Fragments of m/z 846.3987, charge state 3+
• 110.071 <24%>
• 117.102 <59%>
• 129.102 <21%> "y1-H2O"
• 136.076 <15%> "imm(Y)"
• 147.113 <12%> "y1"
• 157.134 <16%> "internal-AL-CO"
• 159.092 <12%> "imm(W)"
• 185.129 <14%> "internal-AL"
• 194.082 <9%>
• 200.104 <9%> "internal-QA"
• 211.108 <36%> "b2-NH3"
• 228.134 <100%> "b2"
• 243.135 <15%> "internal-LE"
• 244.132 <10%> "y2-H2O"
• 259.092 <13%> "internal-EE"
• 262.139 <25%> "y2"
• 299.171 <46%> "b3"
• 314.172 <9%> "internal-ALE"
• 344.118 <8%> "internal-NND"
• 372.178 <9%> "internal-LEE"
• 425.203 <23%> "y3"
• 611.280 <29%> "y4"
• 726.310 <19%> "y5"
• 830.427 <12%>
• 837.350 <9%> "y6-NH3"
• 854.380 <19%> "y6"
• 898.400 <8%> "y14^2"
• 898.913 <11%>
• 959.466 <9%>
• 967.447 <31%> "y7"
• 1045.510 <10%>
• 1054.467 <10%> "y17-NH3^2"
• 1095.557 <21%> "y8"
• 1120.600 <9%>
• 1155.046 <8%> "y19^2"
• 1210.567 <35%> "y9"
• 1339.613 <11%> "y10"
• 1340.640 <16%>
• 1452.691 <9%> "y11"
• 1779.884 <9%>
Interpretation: VQALEEANNDLEN(deam)KIQDWYDK via the M+1 peak
Reliability: very likely, 90%
Chemical formula: C110H166N28O41
Calculated monoisotopic mass: 2535.1765 Da
Matched intensity: 78%
Protein match: Keratin, type I cytoskeletal 9 (KRT9, P35527)
Residues: 171-191
Neutral mass: 2536.174 Da (M+1 peak)

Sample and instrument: The specimen is from Homo sapiens. The sample: material: urine; method: Orbitrap Exploris 480, FAIMS 3 compensation voltages, 180 min gradient. The digest was prepared with trypsin. Dissociation method: HCD.